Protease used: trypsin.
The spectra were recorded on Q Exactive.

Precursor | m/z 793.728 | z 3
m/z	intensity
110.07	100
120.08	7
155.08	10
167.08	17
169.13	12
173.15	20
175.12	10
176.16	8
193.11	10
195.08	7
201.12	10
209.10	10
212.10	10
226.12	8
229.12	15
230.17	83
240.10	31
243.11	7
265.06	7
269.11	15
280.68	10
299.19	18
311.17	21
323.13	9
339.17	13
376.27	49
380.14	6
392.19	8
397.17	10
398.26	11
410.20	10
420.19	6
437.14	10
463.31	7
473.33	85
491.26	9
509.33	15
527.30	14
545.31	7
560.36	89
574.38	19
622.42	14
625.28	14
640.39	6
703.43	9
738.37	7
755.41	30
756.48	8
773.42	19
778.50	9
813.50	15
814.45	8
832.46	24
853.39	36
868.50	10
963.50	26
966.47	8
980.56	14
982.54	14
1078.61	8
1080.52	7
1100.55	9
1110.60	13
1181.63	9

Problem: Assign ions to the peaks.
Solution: 376.27 is y(1) +K[+229.1629], 473.33 is y(2) +P, 574.38 is y(3) +T, 703.43 is y(4) +E, 832.46 is y(5) +E, 963.50 is y(6) +M, 1100.55 is y(7) +H, 397.17 is b(1) +[+229.1629]-S[+79.9663], 625.28 is b(3) +VE, 738.37 is b(4) +L, 853.39 is b(5) +D, 966.47 is b(6) +L, 1080.52 is b(7) +N, 814.45 is y(5)-H2O, 398.26 is b(2)-H3PO4, 527.30 is b(3)-H3PO4, 640.39 is b(4)-H3PO4, 755.41 is b(5)-H3PO4, 868.50 is b(6)-H3PO4, 982.54 is b(7)-H3PO4, 1110.60 is b(8)-H3PO4, 1181.63 is b(9)-H3PO4, 201.12 is int. VE-CO, 209.10 is int. AH, 229.12 is int. VE, 243.11 is int. NQ, 269.11 is int. HM, 110.07 is Imm-H, 230.17 is tag ion

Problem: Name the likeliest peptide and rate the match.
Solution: [+229.1629]-S[+79.9663]VELDLNQAHMEETPK[+229.1629]
Chance of being right: 0.99

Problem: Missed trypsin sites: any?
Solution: There are none.

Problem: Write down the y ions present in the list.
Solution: y1, y2, y3, y4, y5, y6 and y7.

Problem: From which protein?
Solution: Maternal embryonic leucine zipper kinase (MELK, Q14680), residues 505 to 520.

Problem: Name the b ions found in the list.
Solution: b1, b3, b4, b5, b6 and b7.